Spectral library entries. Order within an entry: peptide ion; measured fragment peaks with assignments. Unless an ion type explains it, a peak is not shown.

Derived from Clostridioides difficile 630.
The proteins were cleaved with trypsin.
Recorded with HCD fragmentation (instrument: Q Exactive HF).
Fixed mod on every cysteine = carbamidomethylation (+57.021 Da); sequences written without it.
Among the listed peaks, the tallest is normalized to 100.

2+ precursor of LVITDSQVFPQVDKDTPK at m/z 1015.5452
(101.071,7) [immonium Q] (120.081,9) [immonium F] (129.103,12) [y1-H2O+]
(147.114,7) [y1+] (185.166,48) [a2+] (213.160,56) [b2+]
(215.138,12) [internal-IT] (244.166,9) [y2+] (345.214,6) [y3+]
(542.323,8) [b5+] (588.338,14) [y5+] (685.350,7) [y6-H2O+]
(703.368,13) [y6+] (1027.538,100) [y9+] (1174.611,65) [y10+]
(1273.666,27) [y11+]
Probability correct: 0.99